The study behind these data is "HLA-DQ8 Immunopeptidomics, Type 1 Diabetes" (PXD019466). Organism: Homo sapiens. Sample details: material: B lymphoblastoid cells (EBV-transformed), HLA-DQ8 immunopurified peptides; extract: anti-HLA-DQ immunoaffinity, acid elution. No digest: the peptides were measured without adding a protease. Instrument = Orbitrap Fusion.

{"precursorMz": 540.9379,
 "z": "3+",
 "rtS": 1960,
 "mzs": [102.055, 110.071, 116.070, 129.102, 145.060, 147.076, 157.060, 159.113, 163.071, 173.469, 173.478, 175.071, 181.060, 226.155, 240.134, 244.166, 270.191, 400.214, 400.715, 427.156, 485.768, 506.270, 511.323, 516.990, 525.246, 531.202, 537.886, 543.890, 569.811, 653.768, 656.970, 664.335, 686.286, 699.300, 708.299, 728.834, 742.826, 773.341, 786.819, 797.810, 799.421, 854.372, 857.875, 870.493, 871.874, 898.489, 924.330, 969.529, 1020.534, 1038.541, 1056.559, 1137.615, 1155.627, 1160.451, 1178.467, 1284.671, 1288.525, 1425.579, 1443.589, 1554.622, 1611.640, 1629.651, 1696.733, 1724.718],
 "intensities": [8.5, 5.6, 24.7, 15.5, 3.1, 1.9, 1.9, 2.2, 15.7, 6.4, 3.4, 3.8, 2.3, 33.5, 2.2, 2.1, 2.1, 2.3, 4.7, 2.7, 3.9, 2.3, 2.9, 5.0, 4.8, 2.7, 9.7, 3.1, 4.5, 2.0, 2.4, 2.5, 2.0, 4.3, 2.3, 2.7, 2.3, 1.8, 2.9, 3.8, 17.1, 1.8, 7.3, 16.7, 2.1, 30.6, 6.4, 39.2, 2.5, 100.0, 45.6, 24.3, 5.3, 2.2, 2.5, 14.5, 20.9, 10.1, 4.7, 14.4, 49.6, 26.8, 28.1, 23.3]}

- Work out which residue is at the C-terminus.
  G = glycine.

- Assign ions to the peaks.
  E immonium at 102.055, H immonium at 110.071, y2-18 at 145.060, int SS-28 at 147.076, int SS-18 at 157.060, y2 at 163.071, int SS at 175.071, b2 at 270.191, b7^2+ at 400.214, b7 at 799.421, a8 at 870.493, b8 at 898.489, b9 at 969.529, b10-18 at 1038.541, b10 at 1056.559, b11-18 at 1137.615, b11 at 1155.627, b12 at 1284.671

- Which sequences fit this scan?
  1. LRHTFSGVASVESSSG 0.99

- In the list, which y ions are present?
  y2.

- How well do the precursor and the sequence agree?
  Error in ppm: +0.9 (calculated m/z 540.9374).

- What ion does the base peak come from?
  At m/z 1038.541 the ion is b10-18, which denotes the first 10 residues (LRHTFSGVAS), charge 1+ after loss of water.

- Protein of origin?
  Alpha-2-HS-glycoprotein (AHSG, P12763, Bos taurus), residues 311 to 326.